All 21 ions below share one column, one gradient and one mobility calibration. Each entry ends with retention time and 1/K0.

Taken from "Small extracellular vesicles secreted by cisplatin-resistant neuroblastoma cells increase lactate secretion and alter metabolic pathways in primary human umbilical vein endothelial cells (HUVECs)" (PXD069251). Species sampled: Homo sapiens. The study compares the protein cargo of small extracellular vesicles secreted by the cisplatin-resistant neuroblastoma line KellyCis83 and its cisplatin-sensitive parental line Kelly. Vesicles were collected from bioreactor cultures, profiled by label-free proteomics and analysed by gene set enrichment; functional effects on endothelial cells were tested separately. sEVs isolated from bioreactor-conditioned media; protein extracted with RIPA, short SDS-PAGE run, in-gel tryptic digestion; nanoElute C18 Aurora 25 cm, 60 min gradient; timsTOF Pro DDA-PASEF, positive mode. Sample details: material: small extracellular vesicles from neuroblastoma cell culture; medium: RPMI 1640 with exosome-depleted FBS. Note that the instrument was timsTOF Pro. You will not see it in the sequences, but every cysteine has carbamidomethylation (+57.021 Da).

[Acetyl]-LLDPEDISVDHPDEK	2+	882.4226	37.4	1.120
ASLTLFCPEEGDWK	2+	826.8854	42.1	1.053
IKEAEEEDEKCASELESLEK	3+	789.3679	23.5	0.962
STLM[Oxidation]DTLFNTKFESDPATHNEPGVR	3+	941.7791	33.8	1.054
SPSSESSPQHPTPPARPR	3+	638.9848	10.1	0.839
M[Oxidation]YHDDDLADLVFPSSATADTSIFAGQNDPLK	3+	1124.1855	52.4	1.087
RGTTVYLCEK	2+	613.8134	12.6	0.927
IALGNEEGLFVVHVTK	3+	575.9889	38.6	0.893
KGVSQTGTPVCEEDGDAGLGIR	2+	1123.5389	23.1	1.188
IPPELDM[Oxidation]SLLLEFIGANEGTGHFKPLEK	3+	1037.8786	53.3	1.208
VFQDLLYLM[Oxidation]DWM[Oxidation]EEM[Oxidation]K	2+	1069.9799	50.5	1.216
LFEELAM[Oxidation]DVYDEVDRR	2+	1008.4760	48.7	1.228
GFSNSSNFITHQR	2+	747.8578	18.3	1.043
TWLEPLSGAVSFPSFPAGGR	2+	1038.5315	54.0	1.183
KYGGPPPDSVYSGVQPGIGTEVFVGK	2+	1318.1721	36.8	1.314
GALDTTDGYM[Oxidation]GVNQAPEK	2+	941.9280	21.7	1.103
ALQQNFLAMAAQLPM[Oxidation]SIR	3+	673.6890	52.5	0.973
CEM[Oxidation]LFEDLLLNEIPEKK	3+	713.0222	48.6	0.961
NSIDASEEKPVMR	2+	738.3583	14.4	1.009
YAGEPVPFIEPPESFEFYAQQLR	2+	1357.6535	56.3	1.342
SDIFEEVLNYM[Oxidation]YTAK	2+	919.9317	49.9	1.154